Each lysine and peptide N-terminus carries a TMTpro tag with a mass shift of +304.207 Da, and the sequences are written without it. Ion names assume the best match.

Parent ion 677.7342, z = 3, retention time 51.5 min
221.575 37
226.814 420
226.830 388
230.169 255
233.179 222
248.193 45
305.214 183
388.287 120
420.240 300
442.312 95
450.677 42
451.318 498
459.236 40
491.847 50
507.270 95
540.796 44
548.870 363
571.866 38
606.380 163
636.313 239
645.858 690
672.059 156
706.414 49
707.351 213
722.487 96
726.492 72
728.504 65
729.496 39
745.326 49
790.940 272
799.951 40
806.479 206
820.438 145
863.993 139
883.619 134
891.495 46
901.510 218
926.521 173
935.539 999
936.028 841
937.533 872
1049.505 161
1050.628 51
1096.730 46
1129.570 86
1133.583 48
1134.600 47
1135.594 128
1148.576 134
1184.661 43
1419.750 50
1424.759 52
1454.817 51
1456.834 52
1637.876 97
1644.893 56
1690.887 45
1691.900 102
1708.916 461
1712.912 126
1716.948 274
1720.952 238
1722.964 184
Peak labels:
- 305.214: cleaved tag
- 420.240: b1
- 442.312: y2 2+
- 451.318: y1
- 491.847: y3 2+
- 507.270: b2
- 548.870: y4 2+
- 606.380: y5 2+
- 636.313: b3
- 672.059: prec-NH3 3+
- 707.351: b4
- 790.940: b9 2+
- 806.479: y9 2+
- 820.438: b5
- 883.619: y2
- 1049.505: b7
- 1096.730: y4
- 1148.576: b8
Possible identities:
#1 DSEALDNVKK, 0.99
Elemental formula: C70[13C]21H154N16[15N]6O28
Calculated monoisotopic mass: 2030.1830 Da
Bonds covered: 9 of 9
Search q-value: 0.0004
Protein's organism: Bdellovibrio bacteriovorus
Order not fixed by the main ion series: none

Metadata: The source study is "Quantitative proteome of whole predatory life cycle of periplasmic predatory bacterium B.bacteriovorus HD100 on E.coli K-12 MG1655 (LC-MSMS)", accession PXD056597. Sample: Bdellovibrio bacteriovorus HD100. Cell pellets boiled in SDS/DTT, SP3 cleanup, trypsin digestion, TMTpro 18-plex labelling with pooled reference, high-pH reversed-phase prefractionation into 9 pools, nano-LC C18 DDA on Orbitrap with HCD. Cleaved with trypsin. MS/MS acquired on Orbitrap Fusion Lumos.